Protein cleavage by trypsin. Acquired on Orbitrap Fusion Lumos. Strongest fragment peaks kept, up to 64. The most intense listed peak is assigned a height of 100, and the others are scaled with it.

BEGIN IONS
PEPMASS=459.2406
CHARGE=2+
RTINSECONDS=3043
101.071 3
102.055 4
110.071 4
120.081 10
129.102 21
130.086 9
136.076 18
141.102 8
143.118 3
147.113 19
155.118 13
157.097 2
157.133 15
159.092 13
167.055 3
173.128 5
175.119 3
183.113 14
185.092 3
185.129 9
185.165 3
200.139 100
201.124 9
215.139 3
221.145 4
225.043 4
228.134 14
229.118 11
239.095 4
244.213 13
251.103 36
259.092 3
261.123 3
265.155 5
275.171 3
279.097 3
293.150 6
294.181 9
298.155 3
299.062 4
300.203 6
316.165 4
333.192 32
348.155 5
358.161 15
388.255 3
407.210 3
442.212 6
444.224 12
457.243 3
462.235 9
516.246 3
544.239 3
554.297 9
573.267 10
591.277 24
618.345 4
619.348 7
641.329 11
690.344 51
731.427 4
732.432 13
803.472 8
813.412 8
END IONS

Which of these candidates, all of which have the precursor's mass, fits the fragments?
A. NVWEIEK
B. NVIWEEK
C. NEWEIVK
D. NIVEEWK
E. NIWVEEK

The answer is NIVEEWK, option D.

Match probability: 0.99
Assignments:
  102.055 immonium E
  129.102 y1-H2O+
  130.086 y1-NH3+
  147.113 y1+
  159.092 immonium W
  200.139 a2+
  201.124 int. VE-CO
  228.134 b2+
  229.118 int. VE
  259.092 int. EE
  316.165 y2-NH3+
  333.192 y2+
  358.161 int. VEE
  444.224 y3-H2O+
  462.235 y3+
  544.239 int. VEEW
  573.267 y4-H2O+
  591.277 y4+
  690.344 y5+